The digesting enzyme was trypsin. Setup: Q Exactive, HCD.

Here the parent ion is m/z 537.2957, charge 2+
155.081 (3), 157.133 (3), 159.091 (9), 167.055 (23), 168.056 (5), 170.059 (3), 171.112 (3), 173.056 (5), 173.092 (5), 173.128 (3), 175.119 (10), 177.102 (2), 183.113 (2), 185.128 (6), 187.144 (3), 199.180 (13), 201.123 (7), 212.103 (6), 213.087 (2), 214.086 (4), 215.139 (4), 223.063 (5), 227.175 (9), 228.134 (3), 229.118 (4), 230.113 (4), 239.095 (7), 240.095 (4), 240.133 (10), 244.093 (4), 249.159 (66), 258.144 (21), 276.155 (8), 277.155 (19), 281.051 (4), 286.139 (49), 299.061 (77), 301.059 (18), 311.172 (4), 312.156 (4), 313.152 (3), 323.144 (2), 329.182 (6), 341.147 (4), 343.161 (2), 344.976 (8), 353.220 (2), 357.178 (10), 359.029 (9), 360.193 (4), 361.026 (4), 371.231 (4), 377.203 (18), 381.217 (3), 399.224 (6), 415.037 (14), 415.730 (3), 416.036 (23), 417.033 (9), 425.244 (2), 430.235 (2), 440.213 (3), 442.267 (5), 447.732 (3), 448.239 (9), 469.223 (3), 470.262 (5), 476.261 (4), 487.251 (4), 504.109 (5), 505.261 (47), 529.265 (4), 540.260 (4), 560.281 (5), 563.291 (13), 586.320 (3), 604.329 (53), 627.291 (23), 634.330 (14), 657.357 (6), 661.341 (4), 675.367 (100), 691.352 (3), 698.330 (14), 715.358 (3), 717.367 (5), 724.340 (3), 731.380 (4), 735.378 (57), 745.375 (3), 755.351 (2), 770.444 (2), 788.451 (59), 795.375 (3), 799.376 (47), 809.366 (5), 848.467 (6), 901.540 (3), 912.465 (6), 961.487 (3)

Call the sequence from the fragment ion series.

The 2+ precursor ion, m/z 537.2957, has neutral mass 1072.577 Da.

In the y series, reading runs from the C-terminus and begins at water plus a proton (19.018):
y2 276.155: +257.137 = tentatively E + K, or R + T, order unknown
y3 377.203: +101.048 = T
y4 448.239: +71.036 = A
y5 505.261: +57.022 = G
y6 604.329: +99.068 = V
y7 675.367: +71.038 = A
y8 788.451: +113.084 = L/I
y9 901.540: +113.089 = L/I
From the final y ion to the full peptide (MH+): 172.04 = tentatively D + G, order unknown

Stepping through the b ions from the N-terminus, beginning from a proton (1.007):
b2 173.056: +172.049 = tentatively D + G, order unknown
b3 286.139: +113.083 = L/I
b4 399.224: +113.085 = L/I
b5 470.262: +71.038 = A

Sequence with mass gaps: {172.049}LLAVGAT{257.137}. Each L may be isoleucine.

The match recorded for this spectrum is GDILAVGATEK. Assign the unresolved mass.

GD weighs 172.048, for the gap of 172.049.
EK weighs 257.138, for the gap of 257.137.
The whole peptide comes to 1072.576 Da, against 1072.577 measured.

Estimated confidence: 0.99
Marked peaks:
675.367  y7
788.451  y8
604.329  y6
286.139  b3
505.261  y5
258.144  a3
377.203  y3
448.239  y4
276.155  y2
399.224  b4
212.103  int(GAT-H2O)
657.357  y7-H2O
329.182  y7-H2O++
442.267  y9-H2O++
173.056  b2
470.262  b5
371.231  a4
487.251  y5-H2O
230.113  int(GAT)
901.540  y9
228.134  int(AVG)
381.217  b4-H2O
586.320  y6-H2O
770.444  y8-H2O